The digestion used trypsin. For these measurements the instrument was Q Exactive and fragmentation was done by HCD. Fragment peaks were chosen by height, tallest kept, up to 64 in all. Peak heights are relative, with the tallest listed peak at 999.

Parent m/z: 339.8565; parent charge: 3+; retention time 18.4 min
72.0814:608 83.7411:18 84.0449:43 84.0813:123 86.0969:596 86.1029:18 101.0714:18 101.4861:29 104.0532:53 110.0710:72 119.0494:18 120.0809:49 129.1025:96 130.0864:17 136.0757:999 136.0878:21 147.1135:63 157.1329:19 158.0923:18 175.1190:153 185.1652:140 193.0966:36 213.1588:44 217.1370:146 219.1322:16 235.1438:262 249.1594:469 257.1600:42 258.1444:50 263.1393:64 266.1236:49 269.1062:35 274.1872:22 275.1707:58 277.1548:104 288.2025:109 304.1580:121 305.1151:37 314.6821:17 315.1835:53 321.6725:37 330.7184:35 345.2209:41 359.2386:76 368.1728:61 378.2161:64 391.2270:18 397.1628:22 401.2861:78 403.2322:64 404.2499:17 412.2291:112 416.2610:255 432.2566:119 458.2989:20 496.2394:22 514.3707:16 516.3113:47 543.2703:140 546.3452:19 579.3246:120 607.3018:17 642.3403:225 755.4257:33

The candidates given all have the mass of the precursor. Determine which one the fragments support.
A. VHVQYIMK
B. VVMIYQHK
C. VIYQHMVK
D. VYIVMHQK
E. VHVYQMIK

D (VYIVMHQK). Counting the matched b and y ions gives 1 for A, 2 for B, 4 for C, 9 for D and 1 for E.

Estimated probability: 99%
Peak identities: 147.11 y1; 275.17 y2; 412.23 y3; 543.27 y4; 642.34 y5; 321.67 y5^2; 755.43 y6; 378.22 y6^2; 263.14 b2; 129.10 y1-H2O; 130.09 y1-NH3; 257.16 y2-H2O; 258.14 y2-NH3; 235.14 a2; 185.17 int(IV-CO); 213.16 int(IV); 249.16 int(YI-CO); 266.12 int(HQ); 269.11 int(MH); 277.15 int(YI); 368.17 int(VMH); 397.16 int(MHQ); 72.08 imm(V); 84.04 imm(Q-NH3); 84.08 imm(K-NH3); 86.10 imm(L/I); 101.07 imm(Q); 104.05 imm(M); 110.07 imm(H); 136.08 imm(Y)